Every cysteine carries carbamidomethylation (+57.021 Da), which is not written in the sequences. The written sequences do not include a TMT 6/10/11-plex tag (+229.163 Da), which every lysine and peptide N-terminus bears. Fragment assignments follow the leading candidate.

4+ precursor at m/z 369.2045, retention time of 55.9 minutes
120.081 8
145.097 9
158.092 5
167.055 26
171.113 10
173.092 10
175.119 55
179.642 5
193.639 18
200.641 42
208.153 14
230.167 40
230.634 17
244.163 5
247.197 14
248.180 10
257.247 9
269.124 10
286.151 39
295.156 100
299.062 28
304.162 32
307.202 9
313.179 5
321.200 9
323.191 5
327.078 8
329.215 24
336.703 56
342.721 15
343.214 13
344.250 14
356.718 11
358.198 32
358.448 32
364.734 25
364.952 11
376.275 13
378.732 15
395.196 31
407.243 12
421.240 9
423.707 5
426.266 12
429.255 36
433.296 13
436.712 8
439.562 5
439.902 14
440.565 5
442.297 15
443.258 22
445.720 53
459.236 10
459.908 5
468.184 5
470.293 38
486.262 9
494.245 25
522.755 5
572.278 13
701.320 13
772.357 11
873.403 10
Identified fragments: 175.12 = y1 +R, 304.16 = y2 +E, 230.63 = y3++ +R, 295.16 = y4++ +E, 395.20 = y6++ +AE, 445.72 = y7++ +T, 494.25 = y8++ +P, 193.64 = b1++ +R, 244.16 = b2++ +T, 343.21 = b4++ +PT, 378.73 = b5++ +A, 443.26 = b6++ +E, 158.09 = y1-NH3, 286.15 = y2-H2O, 572.28 = y4-NH3, 701.32 = y5-NH3, 772.36 = y6-NH3, 873.40 = y7-NH3, 436.71 = y7-H2O++, 470.29 = b2-NH3, 364.95 = p-NH3++++, 145.10 = int TA-CO, 173.09 = int TA
Best match: RTPTAEERER (confidence 99%)
Molecular formula: C57[13C]4H105N20[15N]O21
Theoretical neutral mass: 1472.7898 Da
Intensity explained: 47%
Bonds covered: 9 of 9
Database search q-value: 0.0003
Protein match: Alpha-ketoglutarate-dependent dioxygenase FTO (FTO, Q9C0B1)
Species: Homo sapiens
Order taken from the database: none

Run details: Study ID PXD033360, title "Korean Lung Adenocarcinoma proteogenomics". Organism: Homo sapiens. The digestion used trypsin. Precursors were fragmented using HCD; instrument: Q Exactive.